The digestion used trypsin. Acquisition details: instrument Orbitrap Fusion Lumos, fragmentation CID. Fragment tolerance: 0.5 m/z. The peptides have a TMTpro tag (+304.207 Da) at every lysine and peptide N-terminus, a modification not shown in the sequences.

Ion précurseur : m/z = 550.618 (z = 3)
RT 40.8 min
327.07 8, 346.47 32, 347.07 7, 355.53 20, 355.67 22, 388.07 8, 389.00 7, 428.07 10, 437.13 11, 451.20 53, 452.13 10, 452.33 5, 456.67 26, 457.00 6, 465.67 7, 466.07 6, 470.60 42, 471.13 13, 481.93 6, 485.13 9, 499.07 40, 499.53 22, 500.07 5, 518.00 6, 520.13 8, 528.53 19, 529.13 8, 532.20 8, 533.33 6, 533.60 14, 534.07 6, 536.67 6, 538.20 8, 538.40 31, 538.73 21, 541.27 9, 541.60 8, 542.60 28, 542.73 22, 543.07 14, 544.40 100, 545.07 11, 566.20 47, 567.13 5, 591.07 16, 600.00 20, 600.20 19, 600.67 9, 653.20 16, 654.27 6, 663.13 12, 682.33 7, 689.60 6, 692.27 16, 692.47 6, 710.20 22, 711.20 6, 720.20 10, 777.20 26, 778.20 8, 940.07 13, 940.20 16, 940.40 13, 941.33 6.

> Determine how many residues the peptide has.
It contains 10 residues.

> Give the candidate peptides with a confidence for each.
DGWGGYGSDK
Probability correct: 99%

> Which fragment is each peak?
544.40: prec-H2O(3+); 451.20: y1; 566.20: y2; 470.60: b6(2+); 499.07: b7(2+); 542.60: b8(2+); 777.20: b5; 710.20: y4; 355.67: y4(2+); 600.20: b9(2+); 653.20: y3; 940.20: b6; 591.07: b9-H2O(2+); 533.60: b8-H2O(2+); 663.13: b3; 437.13: y5(2+); 452.13: y1 13C; 720.20: b4; 327.07: y3(2+); 778.20: b5 13C; 465.67: y6(2+); 654.27: y3 13C; 711.20: y4 13C; 567.13: y2 13C

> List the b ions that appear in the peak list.
b3, b4, b5, b6, b7, b8 and b9.

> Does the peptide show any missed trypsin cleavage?
Missed cleavages: none.

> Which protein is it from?
Scaffold attachment factor B1 (SAFB, Q15424), residues 796 to 805 (not unique: other genes encoding it, 1).

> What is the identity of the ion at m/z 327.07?
m/z 327.07, ion y3(2+), the last 3 residues (SDK), charge 2+.